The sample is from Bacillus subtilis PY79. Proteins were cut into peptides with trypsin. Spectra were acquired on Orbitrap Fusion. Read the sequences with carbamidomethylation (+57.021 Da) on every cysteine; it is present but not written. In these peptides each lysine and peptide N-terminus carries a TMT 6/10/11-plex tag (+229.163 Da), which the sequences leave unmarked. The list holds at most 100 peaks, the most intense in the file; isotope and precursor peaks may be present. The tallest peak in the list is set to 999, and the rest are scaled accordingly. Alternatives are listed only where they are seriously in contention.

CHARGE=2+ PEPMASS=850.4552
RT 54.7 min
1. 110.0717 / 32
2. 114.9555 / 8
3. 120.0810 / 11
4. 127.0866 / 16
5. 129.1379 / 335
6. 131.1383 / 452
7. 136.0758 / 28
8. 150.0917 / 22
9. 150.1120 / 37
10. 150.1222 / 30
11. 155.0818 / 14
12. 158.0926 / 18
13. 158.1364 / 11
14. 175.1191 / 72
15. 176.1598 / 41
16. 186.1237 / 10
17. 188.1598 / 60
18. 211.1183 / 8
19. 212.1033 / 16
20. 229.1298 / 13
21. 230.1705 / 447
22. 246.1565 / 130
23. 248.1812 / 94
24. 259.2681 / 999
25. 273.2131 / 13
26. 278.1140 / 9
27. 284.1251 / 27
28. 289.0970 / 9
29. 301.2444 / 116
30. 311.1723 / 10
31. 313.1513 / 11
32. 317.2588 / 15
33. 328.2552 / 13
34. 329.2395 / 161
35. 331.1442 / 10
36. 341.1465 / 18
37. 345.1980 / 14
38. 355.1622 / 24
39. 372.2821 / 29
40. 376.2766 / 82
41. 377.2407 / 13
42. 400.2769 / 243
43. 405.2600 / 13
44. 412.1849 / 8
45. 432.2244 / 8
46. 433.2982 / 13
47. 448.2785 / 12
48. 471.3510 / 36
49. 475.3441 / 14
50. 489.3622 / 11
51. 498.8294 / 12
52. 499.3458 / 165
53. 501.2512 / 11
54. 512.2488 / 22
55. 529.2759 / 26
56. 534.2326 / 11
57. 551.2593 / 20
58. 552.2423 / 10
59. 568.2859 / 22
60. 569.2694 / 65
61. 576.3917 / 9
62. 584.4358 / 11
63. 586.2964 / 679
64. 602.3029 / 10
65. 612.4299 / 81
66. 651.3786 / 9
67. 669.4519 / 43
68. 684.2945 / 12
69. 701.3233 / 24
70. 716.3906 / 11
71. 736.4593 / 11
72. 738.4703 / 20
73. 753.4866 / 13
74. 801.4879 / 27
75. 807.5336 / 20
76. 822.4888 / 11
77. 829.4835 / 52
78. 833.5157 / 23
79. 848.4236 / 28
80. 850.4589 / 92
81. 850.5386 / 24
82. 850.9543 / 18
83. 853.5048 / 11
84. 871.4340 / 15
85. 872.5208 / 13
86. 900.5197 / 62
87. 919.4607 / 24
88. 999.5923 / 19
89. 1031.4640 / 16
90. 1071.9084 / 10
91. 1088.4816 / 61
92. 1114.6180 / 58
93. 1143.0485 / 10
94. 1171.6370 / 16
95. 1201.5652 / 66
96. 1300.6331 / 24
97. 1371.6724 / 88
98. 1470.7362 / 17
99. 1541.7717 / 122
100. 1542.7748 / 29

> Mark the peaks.
y6 (586.2964) | reporter ion (131.1383) | cleaved tag (230.1705) | reporter ion (129.1379) | b2 (400.2769) | b3 (499.3458) | b1 (329.2395) | y2 (246.1565) | a1 (301.2444) | p 2+ (850.4589) | y14 (1371.6724) | b4 (612.4299) | y1 (175.1191) | y12 (1201.5652) | y6-NH3 (569.2694) | b7 (900.5197) | y11 (1088.4816) | b9 (1114.6180) | b6 (829.4835) | b5 (669.4519) | a3 (471.3510) | a2 (372.2821) | internal PGE (284.1251) | a6 (801.4879) | y5 (529.2759) | y7 (701.3233) | y13 (1300.6331) | internal PGEA (355.1622) | y6-H2O (568.2859) | y5-NH3 (512.2488) | b8 (999.5923) | p 2+ 13C (850.9543) | internal GPGE (341.1465) | y1-NH3 (158.0926) | b10 (1171.6370) | y10 (1031.4640) | internal GP-CO (127.0866) | internal GPG (212.1033) | y9 (871.4340) | internal GP (155.0818) | y2-NH3 (229.1298) | a7 (872.5208) | y7-NH3 (684.2945) | a4 (584.4358) | internal LGC (331.1442) | internal GCA (289.0970) | y4 (432.2244)

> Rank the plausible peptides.
VAVLGCAVN[+0.9840]GPGEAR
Est. probability: 0.99
Lower-ranked matches: none

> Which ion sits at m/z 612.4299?
The ion b4 gives the peak at m/z 612.4299; it corresponds to the first 4 residues (VAVL), charge 1+.

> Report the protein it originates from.
4-hydroxy-3-methylbut-2-en-1-yl diphosphate synthase (flavodoxin) (ispG, P54482), residues 300 to 314.